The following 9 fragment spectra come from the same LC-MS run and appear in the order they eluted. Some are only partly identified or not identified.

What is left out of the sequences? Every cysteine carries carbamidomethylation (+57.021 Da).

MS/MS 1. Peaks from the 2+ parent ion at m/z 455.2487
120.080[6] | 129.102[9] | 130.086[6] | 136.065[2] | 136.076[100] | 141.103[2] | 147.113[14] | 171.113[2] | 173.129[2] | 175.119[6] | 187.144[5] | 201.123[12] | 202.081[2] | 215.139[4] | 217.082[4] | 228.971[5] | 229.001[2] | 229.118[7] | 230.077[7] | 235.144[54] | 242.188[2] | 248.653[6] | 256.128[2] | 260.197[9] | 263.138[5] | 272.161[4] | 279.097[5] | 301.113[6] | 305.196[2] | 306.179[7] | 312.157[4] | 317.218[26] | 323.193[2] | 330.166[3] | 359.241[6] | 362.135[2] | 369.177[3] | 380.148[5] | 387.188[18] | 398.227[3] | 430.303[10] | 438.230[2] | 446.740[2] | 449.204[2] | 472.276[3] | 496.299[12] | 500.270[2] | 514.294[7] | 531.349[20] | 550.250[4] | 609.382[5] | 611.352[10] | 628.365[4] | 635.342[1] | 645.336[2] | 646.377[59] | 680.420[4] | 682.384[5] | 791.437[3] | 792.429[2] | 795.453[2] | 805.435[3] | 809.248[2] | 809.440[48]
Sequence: NDALHALR (85%)
Molecular formula: C38H64N14O12
Mass error: +0.0 ppm
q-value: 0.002
Matched peaks:
496.299 y4
230.077 b2
248.653 y4++
175.119 y1
301.113 b3
359.241 y3
609.382 y5
680.420 y6
398.227 y7++
446.740 precursor-NH3++
795.453 y7
305.196 y5++
202.081 a2

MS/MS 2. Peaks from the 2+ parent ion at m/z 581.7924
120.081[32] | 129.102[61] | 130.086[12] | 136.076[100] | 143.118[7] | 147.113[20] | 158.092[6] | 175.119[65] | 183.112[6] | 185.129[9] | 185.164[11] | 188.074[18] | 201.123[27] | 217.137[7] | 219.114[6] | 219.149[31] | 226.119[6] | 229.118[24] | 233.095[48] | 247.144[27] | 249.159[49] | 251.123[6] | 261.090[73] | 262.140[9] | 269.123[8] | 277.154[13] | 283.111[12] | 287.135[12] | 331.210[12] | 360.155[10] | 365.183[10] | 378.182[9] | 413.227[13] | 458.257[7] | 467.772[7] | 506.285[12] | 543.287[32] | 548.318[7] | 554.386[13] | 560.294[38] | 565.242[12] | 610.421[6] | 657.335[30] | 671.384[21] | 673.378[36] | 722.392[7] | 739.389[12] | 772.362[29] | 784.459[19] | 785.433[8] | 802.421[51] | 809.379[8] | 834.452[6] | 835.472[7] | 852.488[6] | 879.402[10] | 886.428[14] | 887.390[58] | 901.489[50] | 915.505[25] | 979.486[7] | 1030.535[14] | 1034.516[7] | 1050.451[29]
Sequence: MEVEIFTHR selected as M+1 (99%)
Molecular formula: C51H80N14O15S
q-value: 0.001
Matched peaks:
261.090 b2
175.119 y1
802.421 y6
901.489 y7
233.095 a2
560.294 y4
673.378 y5
120.081 imm. F
1030.535 y8
413.227 y3
360.155 b3
158.092 y1-NH3

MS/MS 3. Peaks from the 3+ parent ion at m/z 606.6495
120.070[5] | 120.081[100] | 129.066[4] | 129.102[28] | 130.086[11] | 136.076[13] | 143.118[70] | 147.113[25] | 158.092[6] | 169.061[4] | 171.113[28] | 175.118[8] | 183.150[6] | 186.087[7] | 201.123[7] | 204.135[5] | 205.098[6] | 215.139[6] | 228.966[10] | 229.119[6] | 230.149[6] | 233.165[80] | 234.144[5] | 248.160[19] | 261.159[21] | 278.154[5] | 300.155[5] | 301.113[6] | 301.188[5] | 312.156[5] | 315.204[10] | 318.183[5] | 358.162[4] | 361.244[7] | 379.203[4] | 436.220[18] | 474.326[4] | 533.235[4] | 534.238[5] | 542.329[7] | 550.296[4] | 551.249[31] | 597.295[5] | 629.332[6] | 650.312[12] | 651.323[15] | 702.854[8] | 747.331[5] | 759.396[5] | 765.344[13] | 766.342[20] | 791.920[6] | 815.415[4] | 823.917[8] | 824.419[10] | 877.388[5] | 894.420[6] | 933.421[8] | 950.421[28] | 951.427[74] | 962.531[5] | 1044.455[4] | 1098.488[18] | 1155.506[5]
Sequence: AVELM(+15.99)ASHNMGSVIITK selected as M+1 (98%)
Molecular formula: C77H133N21O25S2
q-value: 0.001
Matched peaks:
951.427 b9-H2O
143.118 a2
171.113 b2
129.102 y1-H2O
147.113 y1
248.160 y2
130.086 y1-NH3
824.419 y15++ isotope
702.854 y13++
823.917 y15++
361.244 y3
629.332 y12++
791.920 y15-CH4SO++
230.149 y2-H2O
300.155 b3
759.396 y14++
962.531 y9
474.326 y4
550.296 y10++

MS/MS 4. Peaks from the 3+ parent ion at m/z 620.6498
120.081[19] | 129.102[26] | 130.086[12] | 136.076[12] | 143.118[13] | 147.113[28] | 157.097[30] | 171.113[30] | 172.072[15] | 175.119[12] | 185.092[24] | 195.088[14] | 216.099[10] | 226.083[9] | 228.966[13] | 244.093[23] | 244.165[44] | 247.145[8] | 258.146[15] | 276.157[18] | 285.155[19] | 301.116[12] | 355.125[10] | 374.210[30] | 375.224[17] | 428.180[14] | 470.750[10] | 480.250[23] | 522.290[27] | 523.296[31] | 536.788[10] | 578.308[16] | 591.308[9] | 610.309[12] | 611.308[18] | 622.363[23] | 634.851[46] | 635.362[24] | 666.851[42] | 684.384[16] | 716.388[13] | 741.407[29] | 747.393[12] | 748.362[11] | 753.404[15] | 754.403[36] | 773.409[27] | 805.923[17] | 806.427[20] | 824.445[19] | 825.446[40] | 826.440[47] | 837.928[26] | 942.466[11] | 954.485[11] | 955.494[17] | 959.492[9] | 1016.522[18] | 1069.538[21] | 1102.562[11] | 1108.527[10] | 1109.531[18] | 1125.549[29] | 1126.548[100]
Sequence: SPENVLM(+15.99)IPDSEISRR selected as M+1 (99%)
Molecular formula: C77H131N23O28S
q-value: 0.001
Matched peaks:
634.851 y11-CH4SO++
666.851 y11++
374.210 y6++
157.097 a2
741.407 y13-CH4SO++
773.409 y13++
837.928 y14++
185.092 b2
480.250 y8++
684.384 y12-CH4SO++
578.308 y10-CH4SO++
428.180 b4
716.388 y12++
175.119 y1
610.309 y10++
942.466 y8-NH3
536.788 y9++
591.308 y15+++
959.492 y8

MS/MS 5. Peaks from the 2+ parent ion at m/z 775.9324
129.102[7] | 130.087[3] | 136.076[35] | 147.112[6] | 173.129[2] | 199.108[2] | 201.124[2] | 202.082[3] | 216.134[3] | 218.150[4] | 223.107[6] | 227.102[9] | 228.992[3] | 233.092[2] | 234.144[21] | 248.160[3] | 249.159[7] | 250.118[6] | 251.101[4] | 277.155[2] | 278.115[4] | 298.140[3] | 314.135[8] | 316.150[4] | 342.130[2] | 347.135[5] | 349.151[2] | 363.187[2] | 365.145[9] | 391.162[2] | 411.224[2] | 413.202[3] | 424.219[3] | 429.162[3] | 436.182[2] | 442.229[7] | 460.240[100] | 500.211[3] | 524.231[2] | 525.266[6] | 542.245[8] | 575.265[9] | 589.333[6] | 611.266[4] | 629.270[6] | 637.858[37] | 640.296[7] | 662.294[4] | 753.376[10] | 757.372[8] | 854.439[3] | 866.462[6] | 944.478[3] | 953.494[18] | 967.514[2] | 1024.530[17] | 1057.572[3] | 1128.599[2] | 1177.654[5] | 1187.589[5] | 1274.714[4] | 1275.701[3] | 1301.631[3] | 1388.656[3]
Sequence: no peptide assigned

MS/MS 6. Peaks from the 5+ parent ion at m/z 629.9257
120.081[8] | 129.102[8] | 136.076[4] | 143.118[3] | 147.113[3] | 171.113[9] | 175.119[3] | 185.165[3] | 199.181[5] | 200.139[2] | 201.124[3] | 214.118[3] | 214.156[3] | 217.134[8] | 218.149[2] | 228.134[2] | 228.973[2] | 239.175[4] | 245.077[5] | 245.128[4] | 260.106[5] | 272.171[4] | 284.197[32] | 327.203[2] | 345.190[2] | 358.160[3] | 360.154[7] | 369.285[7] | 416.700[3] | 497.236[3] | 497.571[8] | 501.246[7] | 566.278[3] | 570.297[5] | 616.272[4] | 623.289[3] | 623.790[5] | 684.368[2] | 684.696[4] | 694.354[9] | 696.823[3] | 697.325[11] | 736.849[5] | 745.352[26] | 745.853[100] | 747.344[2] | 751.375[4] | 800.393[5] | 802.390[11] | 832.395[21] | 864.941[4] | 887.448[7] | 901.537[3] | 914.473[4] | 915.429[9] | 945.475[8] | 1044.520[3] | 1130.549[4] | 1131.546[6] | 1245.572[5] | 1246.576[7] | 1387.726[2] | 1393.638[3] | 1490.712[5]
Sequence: LRNEGFDVMQIINLNPYDKDHAMVLAK selected as M+1 (90%)
Molecular formula: C139H222N38O41S2
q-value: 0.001
Matched peaks:
832.395 b7
694.354 y12++
120.081 imm. F
129.102 y1-H2O
501.246 y13+++
570.297 b5
136.076 imm. Y
751.375 y13++
864.941 y15++
147.113 y1
416.700 b7++
201.124 y2-NH3
200.139 y2-H2O
218.149 y2

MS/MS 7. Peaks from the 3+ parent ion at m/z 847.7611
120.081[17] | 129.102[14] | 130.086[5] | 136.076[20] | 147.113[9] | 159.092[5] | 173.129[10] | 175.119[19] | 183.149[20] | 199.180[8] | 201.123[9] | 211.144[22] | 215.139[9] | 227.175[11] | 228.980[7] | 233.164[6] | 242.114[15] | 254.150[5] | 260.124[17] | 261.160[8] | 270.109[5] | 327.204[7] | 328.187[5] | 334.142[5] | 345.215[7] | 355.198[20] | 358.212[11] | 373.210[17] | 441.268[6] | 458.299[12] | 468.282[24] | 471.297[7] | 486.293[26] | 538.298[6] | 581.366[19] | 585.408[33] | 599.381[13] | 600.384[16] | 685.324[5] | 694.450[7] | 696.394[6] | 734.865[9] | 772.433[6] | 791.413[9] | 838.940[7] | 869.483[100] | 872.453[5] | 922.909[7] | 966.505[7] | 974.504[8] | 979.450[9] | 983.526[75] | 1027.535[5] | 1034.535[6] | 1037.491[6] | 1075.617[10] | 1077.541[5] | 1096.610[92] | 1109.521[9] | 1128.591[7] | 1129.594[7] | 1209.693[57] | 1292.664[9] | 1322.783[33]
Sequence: LPIFIISFENQW(+15.99)KEENFQDK (35%)
Matched peaks:
211.144 b2
183.149 a2
120.081 imm. F
129.102 y1-H2O
979.450 y15++
1109.521 y17++
147.113 y1
922.909 y14++
471.297 b4
1037.491 y8
872.453 b14-H2O++
159.092 imm. W
130.086 y1-NH3

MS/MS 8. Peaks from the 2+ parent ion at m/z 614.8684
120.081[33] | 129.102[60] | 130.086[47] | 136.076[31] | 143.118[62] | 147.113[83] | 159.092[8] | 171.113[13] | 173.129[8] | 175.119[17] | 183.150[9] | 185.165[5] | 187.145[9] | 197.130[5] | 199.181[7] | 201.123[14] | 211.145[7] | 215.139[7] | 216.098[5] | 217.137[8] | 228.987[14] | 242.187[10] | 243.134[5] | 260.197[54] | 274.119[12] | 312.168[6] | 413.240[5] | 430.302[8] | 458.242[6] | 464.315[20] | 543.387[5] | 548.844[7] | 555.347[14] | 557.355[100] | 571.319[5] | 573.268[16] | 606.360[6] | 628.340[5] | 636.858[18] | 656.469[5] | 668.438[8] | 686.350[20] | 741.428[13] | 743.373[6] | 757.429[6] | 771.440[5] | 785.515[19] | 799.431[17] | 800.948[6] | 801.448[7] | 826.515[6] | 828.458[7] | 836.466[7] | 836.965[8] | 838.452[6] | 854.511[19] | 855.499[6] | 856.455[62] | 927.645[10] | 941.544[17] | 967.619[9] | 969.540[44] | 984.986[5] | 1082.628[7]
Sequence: DWK(+14.02)ELLGILK (90%)
Molecular formula: C59H97N13O15
Mass error: -0.4 ppm
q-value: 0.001
Matched peaks:
557.355 y9++
147.113 y1
143.118 int(LG-CO)
856.455 b7
129.102 y1-H2O
260.197 y2
130.086 y1-NH3
969.540 b8
686.350 b5
464.315 y8++
785.515 y7
799.431 b6
941.544 a8
573.268 b4
171.113 int(LG)
274.119 a2
242.187 y2-H2O
430.302 y4
159.092 imm. W
828.458 a7
1082.628 b9
215.139 int(EL-CO)
548.844 y9-NH3++
838.452 b7-H2O
606.360 precursor-NH3++
458.242 int(WK(+14.02)E)
656.469 y6
413.240 int(ELLG)
571.319 int(WK(+14.02)EL)
243.134 int(EL)
543.387 y5
771.440 a6

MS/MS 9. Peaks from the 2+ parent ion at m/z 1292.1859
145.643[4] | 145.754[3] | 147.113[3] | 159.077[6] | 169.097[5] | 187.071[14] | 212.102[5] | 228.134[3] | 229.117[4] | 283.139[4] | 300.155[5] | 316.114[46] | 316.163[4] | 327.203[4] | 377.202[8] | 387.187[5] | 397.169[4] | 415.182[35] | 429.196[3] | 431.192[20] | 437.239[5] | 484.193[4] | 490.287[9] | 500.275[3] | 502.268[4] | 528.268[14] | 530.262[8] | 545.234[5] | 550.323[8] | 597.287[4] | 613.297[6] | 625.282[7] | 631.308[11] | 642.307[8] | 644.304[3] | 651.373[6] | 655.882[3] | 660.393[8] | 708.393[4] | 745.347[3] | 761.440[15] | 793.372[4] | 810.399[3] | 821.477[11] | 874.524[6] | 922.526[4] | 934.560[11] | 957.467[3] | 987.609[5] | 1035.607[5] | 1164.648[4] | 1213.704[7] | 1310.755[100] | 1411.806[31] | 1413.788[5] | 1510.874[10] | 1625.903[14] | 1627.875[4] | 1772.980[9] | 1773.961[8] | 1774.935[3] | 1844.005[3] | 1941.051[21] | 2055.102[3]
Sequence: DAEVLNPAFDVTPPELITGIITEK selected as M+1 (99%)
Molecular formula: C117H188N26O39
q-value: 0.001
Matched peaks:
1310.755 y12
316.114 b3
415.182 b4
1411.806 y13
1941.051 y18
431.192 int(PAFD)
761.440 y7
1625.903 y15
528.268 b5
187.071 b2
631.308 int(PAFDVT)
1510.874 y14
490.287 y4
1772.980 y16
550.323 int(PPELI)
660.393 y6
642.307 b6
377.202 y3
530.262 int(PAFDV)
1213.704 y11
625.282 b6-NH3
159.077 a2
874.524 y8
651.373 int(PPELIT)
169.097 int(PA)
387.187 a4
987.609 y9
300.155 int(AEV)
437.239 int(PPEL)
212.102 int(NP)
316.163 int(PAF)
229.117 int(EV)
283.139 int(NPA)
327.203 int(VLN)
397.169 b4-H2O
793.372 b8-NH3
810.399 b8
228.134 int(LN)
655.882 y12++
500.275 a5
957.467 b9
2055.102 y19
147.113 y1
1844.005 y17

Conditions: The sample: organism: Metallosphaera javensis and Candidatus Micrarchaeota ARM-1; material: whole cells; treatment: co-culture with symbiont ARM-1. Cleavage enzyme: trypsin. The mass spectrometer used was Orbitrap Exploris 480, with HCD as the fragmentation method.